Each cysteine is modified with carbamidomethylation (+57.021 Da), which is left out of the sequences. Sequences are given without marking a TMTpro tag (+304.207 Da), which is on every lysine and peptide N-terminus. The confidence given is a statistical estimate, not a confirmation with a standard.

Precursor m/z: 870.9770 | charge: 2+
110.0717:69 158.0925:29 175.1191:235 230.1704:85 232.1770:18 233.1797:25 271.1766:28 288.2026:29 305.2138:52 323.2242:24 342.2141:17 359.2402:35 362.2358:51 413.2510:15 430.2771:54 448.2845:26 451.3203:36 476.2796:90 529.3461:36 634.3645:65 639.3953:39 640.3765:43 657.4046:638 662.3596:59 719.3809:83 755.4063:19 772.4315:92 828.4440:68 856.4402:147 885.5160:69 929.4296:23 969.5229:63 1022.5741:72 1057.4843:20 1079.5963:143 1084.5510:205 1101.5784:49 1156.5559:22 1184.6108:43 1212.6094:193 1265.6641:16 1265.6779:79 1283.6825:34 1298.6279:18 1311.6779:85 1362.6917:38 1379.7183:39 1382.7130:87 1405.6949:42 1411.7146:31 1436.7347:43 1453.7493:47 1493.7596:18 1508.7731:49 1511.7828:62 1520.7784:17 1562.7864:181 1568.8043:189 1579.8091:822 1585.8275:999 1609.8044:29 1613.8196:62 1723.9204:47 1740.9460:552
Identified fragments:
H immonium	110.0717
y1-NH3	158.0925
y1	175.1191
y2-NH3	271.1766
y2	288.2026
intact tag	305.2138
y3-NH3	342.2141
y3	359.2402
b1	362.2358
y4-NH3	413.2510
y4	430.2771
a2	448.2845
b2	476.2796
y5	529.3461
a3	634.3645
y6-NH3	640.3765
y6	657.4046
b3	662.3596
b4	719.3809
y7-NH3	755.4063
y7	772.4315
a5	828.4440
b5	856.4402
y8	885.5160
b6	969.5229
y9	1022.5741
y10	1079.5963
b7	1084.5510
a8	1184.6108
b8	1212.6094
y11	1265.6779
a9	1283.6825
b9	1311.6779
y12-NH3	1362.6917
y12	1379.7183
b10	1382.7130
b11-NH3	1436.7347
b11	1453.7493
parent	1740.9460
Match: GNWGHLDQVAALR [0.99]
Modifications: only the fixed ones
Precursor mass error: +0.1 ppm
Matched intensity: 56%
From protein: Liver carboxylesterase 1 (CES1, P23141)
Protein positions: 187-199
Protein's organism: Homo sapiens
Observed mass: 1739.939 Da

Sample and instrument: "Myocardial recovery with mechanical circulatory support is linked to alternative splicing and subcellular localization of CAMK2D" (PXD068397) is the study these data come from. Biological source: Homo sapiens. Heart tissue reduced/alkylated (TCEP, chloroacetamide), SP3 Lys-C/trypsin digestion, TiO2 then Fe-NTA phosphopeptide enrichment, TMTpro labelling, high-pH reversed-phase fractionation into 12 fractions, nanoLC C18 on Q Exactive HF-X, DDA top15 HCD. Digestion protease: trypsin. Measurements were performed with Q Exactive HF-X as the instrument. The peak lists were processed by MaxQuant, which moves fragments of known charge to their 1+ m/z.